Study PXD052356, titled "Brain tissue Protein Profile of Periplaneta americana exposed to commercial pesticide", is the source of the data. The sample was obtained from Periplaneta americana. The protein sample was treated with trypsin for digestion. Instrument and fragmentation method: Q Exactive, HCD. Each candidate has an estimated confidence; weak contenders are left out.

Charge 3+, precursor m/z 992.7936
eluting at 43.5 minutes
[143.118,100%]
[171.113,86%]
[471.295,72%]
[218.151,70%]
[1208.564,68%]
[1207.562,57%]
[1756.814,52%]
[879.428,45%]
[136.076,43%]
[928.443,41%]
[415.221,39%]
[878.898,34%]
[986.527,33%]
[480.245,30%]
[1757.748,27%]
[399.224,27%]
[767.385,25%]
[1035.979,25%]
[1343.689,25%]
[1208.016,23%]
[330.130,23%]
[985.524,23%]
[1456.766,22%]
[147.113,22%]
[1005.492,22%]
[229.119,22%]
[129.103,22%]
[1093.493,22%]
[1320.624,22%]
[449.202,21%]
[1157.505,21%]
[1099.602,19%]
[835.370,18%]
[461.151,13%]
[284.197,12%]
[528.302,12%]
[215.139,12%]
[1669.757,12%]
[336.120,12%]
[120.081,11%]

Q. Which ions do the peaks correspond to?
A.
  147.113 y1
  218.151 y2
  480.245 y4
  767.385 y7
  1005.492 y9
  1207.562 y11
  1320.624 y12
  1669.757 y15
  1756.814 y16
  878.898 y16^2
  928.443 y17^2
  1157.505 y21^2
  171.113 b2
  284.197 b3
  399.224 b4
  129.103 y1-18
  143.118 a2
  229.119 internal-LD
  330.130 internal-DDV
  461.151 internal-TEDD
  120.081 imm(F)
  136.076 imm(Y)
  1208.564 y11 isotope

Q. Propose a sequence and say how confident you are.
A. {"GILDYTEDDVVSSDFISDTHSSIFDAK": 0.99}

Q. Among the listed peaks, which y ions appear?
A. y1, y2, y4, y7, y9, y11, y12, y15, y16, y17 and y21.